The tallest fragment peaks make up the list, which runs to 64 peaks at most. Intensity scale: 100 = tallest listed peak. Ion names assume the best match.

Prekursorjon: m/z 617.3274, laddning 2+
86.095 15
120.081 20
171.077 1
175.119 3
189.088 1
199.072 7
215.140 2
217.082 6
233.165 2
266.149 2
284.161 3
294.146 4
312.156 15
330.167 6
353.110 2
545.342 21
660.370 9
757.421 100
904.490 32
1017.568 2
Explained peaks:
m/z 175.119: y1+ +R
m/z 545.342: y5+
m/z 660.370: y6+ +D
m/z 757.421: y7+ +P
m/z 904.490: y8+ +F
m/z 1017.568: y9+ +I
m/z 217.082: b2+ +ES
m/z 330.167: b3+ +I
m/z 199.072: b2-H2O+
m/z 312.156: b3-H2O+
m/z 189.088: a2+
m/z 215.140: int TI
m/z 86.095: immonium L/I
m/z 120.081: immonium F
Candidate: ESIFPDGTIVR
Reliability: confident, 99%
Alternatives: nothing close
Modified residues: none | Chemical formula: C55H88N14O18 | Monoisotopic mass: 1232.6401 Da | Share of listed intensity explained: 95% | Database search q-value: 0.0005 | Species: Homo sapiens | Neutral mass: 1232.640 Da

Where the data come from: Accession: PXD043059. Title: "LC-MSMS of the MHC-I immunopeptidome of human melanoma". This one is from Homo sapiens. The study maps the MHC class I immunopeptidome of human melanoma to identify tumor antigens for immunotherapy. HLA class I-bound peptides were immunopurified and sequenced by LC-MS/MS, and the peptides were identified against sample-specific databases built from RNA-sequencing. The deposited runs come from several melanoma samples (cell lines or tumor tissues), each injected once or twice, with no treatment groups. Experimental condition: extract: MHC class I immunoprecipitated peptides. No protease step here; the peptides were measured undigested. For these measurements the instrument was orbitrap.